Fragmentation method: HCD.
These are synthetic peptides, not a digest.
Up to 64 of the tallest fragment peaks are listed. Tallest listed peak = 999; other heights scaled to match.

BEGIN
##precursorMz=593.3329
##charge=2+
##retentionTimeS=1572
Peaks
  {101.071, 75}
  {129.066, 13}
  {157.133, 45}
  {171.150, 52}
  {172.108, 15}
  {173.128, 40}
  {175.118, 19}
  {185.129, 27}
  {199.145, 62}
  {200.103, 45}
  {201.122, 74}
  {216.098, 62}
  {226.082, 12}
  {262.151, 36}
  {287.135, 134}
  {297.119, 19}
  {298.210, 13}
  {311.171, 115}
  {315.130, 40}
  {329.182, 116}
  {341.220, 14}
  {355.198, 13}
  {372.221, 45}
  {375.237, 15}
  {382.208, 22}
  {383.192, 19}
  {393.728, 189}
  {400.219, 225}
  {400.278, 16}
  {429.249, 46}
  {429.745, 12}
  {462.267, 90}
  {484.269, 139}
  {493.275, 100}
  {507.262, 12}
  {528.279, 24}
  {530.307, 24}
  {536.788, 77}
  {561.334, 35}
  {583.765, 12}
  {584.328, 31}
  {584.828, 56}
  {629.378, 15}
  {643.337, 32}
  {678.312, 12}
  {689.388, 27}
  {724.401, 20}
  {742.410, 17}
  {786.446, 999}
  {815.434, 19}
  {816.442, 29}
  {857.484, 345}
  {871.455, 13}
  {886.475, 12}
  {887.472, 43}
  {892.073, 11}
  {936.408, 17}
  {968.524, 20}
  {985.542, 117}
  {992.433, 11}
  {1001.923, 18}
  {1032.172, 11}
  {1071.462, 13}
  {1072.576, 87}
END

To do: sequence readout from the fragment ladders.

Precursor (2+) at m/z 593.3329: neutral mass 1184.651 Da.

y series, read from the C-terminus, beginning at water plus a proton (19.018):
y1 175.118: +156.100 = R
y2 262.151: +87.033 = S
y3 375.237: +113.086 = L/I
y4 462.267: +87.030 = S
y5 561.334: +99.067 = V
y6 689.388: +128.054 = Q
y7 786.446: +97.058 = P
y8 857.484: +71.038 = A
y9 985.542: +128.058 = Q
y10 1072.576: +87.034 = S
Last y ion to MH+: 113.08 = L/I

From a start of one proton (1.007), the b ions read from the N-terminal end:
b2 201.122: +200.115 = a gap consistent with L/I + S, or T + V
b3 329.182: +128.060 = Q
b4 400.219: +71.037 = A
b? 724.401: +324.182 = a gap, not read here

The peptide in the match is ISQAPQVSISR, at 1184.651 Da by calculation. These steps cannot tell L from I.

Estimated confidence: 99%
Peak assignments: 101.07 is imm Q | 172.11 is int QA-CO | 173.13 is a2 | 175.12 is y1 | 200.10 is int QA | 201.12 is b2 | 216.10 is int SQ | 262.15 is y2 | 287.14 is int SQA | 311.17 is b3-H2O | 329.18 is b3 | 372.22 is a4 | 375.24 is y3 | 382.21 is b4-H2O | 383.19 is b4-NH3 | 393.73 is y7^2 | 400.22 is b4 | 429.25 is y8^2 | 462.27 is y4 | 484.27 is y9-H2O^2 | 493.28 is y9^2 | 528.28 is y10-NH3^2 | 536.79 is y10^2 | 561.33 is y5 | 584.33 is p-H2O^2 | 689.39 is y6 | 724.40 is b7 | 786.45 is y7 | 857.48 is y8 | 968.52 is y9-NH3 | 985.54 is y9 | 1072.58 is y10